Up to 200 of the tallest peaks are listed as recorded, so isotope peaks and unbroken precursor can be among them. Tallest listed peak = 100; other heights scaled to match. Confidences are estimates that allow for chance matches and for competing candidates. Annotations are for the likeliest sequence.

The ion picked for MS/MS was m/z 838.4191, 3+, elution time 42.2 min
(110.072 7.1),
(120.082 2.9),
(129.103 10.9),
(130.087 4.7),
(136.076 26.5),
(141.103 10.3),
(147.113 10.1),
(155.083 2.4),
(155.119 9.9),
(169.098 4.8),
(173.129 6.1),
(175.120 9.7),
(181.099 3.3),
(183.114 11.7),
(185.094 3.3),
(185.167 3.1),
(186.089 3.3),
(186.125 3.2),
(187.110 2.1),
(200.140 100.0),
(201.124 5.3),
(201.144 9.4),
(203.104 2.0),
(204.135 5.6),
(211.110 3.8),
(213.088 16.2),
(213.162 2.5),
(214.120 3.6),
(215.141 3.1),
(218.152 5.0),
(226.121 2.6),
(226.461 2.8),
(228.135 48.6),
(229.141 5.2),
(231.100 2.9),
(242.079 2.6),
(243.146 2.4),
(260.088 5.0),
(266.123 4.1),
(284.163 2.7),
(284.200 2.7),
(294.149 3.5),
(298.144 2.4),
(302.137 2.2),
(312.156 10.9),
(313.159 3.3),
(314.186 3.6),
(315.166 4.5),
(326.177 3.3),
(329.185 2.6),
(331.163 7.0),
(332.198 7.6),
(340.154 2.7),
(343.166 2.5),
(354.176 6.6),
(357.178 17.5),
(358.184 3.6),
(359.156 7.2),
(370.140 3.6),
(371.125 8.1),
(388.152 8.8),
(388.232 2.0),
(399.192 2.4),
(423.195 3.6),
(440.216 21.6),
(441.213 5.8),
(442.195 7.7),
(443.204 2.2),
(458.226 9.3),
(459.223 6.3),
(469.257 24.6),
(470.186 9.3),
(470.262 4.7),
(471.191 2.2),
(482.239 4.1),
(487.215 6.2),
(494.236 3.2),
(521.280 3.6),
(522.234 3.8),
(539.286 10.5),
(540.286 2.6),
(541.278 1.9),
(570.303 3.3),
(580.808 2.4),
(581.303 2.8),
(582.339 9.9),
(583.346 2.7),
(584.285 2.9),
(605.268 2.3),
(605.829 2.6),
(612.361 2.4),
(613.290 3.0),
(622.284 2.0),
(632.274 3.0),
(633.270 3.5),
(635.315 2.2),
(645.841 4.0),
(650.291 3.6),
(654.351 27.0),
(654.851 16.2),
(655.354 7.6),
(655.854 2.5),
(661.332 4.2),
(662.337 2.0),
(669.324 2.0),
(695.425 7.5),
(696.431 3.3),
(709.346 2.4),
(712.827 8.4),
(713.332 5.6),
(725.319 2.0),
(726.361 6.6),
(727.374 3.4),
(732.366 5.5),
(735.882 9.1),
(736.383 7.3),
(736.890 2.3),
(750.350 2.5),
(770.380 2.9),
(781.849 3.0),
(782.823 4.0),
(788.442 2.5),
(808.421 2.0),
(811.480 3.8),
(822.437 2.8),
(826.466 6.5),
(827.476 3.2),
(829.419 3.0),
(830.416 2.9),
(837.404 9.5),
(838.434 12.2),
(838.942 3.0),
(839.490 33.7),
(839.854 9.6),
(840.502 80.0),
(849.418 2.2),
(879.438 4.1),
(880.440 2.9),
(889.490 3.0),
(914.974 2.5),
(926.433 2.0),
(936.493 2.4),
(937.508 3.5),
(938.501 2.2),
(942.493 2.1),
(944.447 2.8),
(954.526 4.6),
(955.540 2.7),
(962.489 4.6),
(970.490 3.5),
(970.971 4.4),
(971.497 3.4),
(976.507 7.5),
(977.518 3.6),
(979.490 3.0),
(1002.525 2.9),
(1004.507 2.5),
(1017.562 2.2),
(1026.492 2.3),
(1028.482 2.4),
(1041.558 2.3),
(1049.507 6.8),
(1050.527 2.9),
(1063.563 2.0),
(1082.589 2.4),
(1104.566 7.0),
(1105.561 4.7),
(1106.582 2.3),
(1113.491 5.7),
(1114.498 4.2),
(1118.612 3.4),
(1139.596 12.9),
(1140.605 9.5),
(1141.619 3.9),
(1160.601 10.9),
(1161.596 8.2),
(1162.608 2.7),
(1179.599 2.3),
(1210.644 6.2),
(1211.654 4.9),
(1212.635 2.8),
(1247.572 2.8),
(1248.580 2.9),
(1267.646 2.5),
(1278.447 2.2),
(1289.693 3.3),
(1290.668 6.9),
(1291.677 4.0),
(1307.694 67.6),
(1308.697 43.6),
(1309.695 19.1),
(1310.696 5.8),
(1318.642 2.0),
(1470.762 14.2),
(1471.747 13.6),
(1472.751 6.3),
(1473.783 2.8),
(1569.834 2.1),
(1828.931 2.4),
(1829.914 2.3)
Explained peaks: 147.113 y1, 204.135 y2, 332.198 y3, 469.257 y4, 582.339 y5, 695.425 y6, 826.466 y7, 954.526 y8, 1082.589 y9, 1139.596 y10, 570.303 y10++, 1210.644 y11, 605.829 y11++, 1307.694 y12, 654.351 y12++, 1470.762 y13, 735.882 y13++, 1569.834 y14, 1828.931 y17, 228.135 b2, 357.178 b3, 458.226 b4, 829.419 b8, 944.447 b9, 129.103 y1-H2O, 130.087 y1-NH3, 186.125 y2-H2O, 187.110 y2-NH3, 314.186 y3-H2O, 315.166 y3-NH3, 937.508 y8-NH3, 1290.668 y12-NH3, 645.841 y12-NH3++, 727.374 y13-NH3++, 211.110 b2-NH3, 340.154 b3-NH3, 440.216 b4-H2O, 539.286 b5-H2O, 926.433 b9-H2O, 200.140 a2, 329.185 a3, 141.103 internal-PA-CO, 169.098 internal-PA, 173.129 internal-TV-CO, 183.114 internal-TV-H2O, 186.089 internal-QG, 201.124 internal-TV, 203.104 internal-ET-CO, 213.088 internal-ET-H2O, 226.121 internal-PAG, 231.100 internal-ET, 242.079 internal-GSD-H2O, 260.088 internal-GSD, 302.137 internal-SDV, 354.176 internal-PAGQ, 359.156 internal-GSDV, 482.239 internal-PAGQQ, 110.072 imm. H, 136.076 imm. Y, 201.144 a2 M+1, 229.141 b2 M+1, 358.184 b3 M+1, 470.262 y4 M+1, 540.286 b5-H2O M+1, 583.346 y5 M+1, 654.851 y12++ M+1, 655.354 y12++ M+2, 655.854 y12++ M+3, 696.431 y6 M+1, 736.383 y13++ M+1, 736.890 y13++ M+2, 827.476 y7 M+1, 830.416 b8 M+1, 1140.605 y10 M+1, 1211.654 y11 M+1, 1291.677 y12-NH3 M+1, 1308.697 y12 M+1, 1309.695 y12 M+2, 1310.696 y12 M+3
Leading candidate: NIETVQGSDVYPAGQQMLIHQGK (confident)
PTMs: none
Formula: C108H173N31O36S
Observed mass: 2512.235 Da
Residues whose order the peaks leave open: N1-I2, V5-Q6, G7-S8
Probably co-isolated: YSPDVSM(ox)FASADVNR, charge 2, m/z 837.88; its peaks: 175.120 y1, 388.232 y3, 661.332 y6, 732.366 y7, 879.438 y8

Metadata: The protein sample was treated with trypsin for digestion. Fragmentation method: HCD.